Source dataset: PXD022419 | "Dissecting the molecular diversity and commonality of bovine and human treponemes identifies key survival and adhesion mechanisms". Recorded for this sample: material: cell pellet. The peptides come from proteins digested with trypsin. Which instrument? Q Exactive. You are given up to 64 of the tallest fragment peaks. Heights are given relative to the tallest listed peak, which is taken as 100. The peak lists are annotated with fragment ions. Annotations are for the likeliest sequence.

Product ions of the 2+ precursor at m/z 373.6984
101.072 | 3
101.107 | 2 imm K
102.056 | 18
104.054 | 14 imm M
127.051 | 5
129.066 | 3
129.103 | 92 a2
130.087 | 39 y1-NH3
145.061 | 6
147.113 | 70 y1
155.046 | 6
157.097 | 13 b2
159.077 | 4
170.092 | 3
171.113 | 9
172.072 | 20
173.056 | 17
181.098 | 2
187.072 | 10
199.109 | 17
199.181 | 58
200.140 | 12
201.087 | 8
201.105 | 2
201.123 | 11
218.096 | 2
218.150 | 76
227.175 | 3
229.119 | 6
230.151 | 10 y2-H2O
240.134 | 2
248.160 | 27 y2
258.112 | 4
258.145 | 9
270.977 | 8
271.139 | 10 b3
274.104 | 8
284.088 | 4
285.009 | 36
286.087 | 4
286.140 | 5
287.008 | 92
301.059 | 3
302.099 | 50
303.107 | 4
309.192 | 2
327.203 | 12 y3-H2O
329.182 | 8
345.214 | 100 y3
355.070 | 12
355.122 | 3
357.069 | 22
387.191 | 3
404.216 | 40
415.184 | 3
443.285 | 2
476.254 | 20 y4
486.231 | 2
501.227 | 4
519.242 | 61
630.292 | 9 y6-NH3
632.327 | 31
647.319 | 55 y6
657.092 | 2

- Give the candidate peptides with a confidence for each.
  VGNMPTK, 0.99

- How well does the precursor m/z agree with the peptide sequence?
  By calculation the m/z is 373.6969, which means an error of +4.0 ppm.

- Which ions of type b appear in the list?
  b2 and b3.